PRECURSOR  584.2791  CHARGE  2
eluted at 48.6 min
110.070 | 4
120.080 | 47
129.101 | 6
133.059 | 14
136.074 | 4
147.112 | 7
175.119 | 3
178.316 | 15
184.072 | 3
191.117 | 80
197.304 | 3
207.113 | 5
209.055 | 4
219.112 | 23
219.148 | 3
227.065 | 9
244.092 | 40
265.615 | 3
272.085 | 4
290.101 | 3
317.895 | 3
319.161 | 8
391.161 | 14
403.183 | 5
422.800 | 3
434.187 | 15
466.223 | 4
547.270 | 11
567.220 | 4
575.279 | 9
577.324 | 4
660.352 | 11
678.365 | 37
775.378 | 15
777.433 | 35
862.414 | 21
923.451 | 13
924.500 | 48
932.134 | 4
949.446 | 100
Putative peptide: AFSSDLIDGDK
Estimated confidence: confident, 99%
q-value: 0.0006 | Measured neutral mass: 1166.544 Da
What each peak is: y9 949.446 | a2 191.117 | Imm-F 120.080 | b2 219.112 | y8 862.414 | y4 434.187 | y7 775.378 | y6 660.352 | y5 547.270 | p-H2O(2+) 575.279 | y3 319.161 | y1 147.112 | y1-H2O 129.101 | internal-SSDL 403.183 | y9-H2O(2+) 466.223
Likely co-fragmented peptide: DQFVTTELSK [z=2] - b2 244.092 | b3 391.161 | y6 678.365 | y7 777.433 | y8 924.500

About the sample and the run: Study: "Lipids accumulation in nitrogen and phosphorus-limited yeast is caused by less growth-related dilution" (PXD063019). Species in the dataset: Yarrowia lipolytica and Rhodotorula toruloides. Experimental condition: strain: IFO0880; material: cells; method: label-free data-dependent acquisition, Orbitrap Fusion Lumos. Peptides were generated by digestion with trypsin. Which fragmentation method? HCD.